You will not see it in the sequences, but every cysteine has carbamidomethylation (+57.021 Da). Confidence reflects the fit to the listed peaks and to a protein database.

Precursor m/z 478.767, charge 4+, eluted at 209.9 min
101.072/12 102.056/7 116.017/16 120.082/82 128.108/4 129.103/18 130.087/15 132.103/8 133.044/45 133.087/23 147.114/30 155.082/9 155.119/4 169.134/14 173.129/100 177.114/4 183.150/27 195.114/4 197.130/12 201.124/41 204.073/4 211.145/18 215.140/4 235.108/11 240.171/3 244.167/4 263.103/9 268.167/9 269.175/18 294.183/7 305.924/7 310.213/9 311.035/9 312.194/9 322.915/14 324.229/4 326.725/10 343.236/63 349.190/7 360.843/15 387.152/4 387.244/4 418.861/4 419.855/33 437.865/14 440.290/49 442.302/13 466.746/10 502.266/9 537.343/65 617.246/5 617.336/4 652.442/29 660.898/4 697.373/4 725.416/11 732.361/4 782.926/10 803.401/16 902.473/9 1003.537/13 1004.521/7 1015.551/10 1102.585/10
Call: TVFDEAIRAVLCPPPVK
P(correct): 99%
Modified residues: only the fixed ones | Matched intensity: 62% | Cleavages seen: 12 of 16 | Observed mass: 1911.039 Da
Annotation: 147.114 = y(1); 343.236 = y(3); 440.290 = y(4); 537.343 = y(5); 269.175 = y(5)^2+; 697.373 = y(6); 349.190 = y(6)^2+; 660.898 = y(12)^2+; 725.416 = y(13)^2+; 782.926 = y(14)^2+; 201.124 = b(2); 466.746 = b(8)^2+; 502.266 = b(9)^2+; 1102.585 = b(10); 129.103 = y(1)-H2O; 130.087 = y(1)-NH3; 173.129 = a(2); 169.134 = internal PV-CO; 195.114 = internal PP; 197.130 = internal PV; 235.108 = internal FD-CO; 263.103 = internal FD; 294.183 = internal PPV; 102.056 = E immonium; 120.082 = F immonium; 133.044 = C(cam) immonium

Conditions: The sample was taken from Homo sapiens. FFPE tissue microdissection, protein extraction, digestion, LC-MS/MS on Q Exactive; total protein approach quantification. Conditions of this sample: material: colorectal tissue, microdissected cells (FFPE); clinical group: adenoma. The protease here was trypsin. Fragmented by HCD.